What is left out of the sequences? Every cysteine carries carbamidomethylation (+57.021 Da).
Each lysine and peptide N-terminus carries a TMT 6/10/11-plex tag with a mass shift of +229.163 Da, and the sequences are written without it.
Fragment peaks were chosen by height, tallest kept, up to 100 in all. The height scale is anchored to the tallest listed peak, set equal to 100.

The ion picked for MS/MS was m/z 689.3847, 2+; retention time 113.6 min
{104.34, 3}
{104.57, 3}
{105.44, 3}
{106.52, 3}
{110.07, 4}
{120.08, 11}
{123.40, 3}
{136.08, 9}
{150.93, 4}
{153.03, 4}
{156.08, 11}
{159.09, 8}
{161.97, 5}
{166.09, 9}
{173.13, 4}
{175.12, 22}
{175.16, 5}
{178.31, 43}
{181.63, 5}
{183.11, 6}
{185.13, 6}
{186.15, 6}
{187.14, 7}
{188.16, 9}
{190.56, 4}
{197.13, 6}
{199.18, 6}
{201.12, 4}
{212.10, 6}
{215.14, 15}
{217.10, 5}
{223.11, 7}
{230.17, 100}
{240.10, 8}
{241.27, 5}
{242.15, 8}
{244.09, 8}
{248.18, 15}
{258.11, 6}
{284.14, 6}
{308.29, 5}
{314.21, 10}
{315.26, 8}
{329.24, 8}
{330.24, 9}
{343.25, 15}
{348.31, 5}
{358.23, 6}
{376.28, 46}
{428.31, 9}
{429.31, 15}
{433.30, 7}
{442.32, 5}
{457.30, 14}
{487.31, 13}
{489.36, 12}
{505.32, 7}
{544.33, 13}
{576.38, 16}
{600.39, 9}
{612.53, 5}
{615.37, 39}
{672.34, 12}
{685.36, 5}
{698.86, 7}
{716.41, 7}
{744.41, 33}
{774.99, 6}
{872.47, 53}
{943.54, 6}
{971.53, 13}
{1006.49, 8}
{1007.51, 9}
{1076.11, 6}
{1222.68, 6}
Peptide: GAVSAEQVIAGF
Assignment confidence: firm, 99%
Formula: C59[13C]4H101N14[15N]O19
Precursor mass error: +3.3 ppm
Intensity explained: 38%
Backbone bonds with an ion: 9 of 11
From protein: Prefoldin subunit 2 (Pfdn2, O70591)
Organism: Mus musculus
Observed mass: 1376.755 Da
Residues whose order the peaks leave open: G1-A2, I9-A10
Fragment annotation: 120.08 Imm-F | 166.09 y1 | 223.11 y2 | 230.17 cleaved tag | 242.15 int IAG | 358.23 b2 | 457.30 b3 | 544.33 b4 | 615.37 b5 | 716.41 a6 | 744.41 b6 | 872.47 b7 | 943.54 a8 | 971.53 b8

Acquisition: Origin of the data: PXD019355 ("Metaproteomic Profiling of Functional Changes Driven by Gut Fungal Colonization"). Sampled organism(s): Mus musculus. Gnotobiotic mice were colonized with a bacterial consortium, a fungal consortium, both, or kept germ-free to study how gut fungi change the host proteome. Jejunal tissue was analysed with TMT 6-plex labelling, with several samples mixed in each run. Sample conditions: material: jejunal tissue. enzyme=trypsin. The instrument was Orbitrap Fusion Lumos, and the fragmentation method was HCD.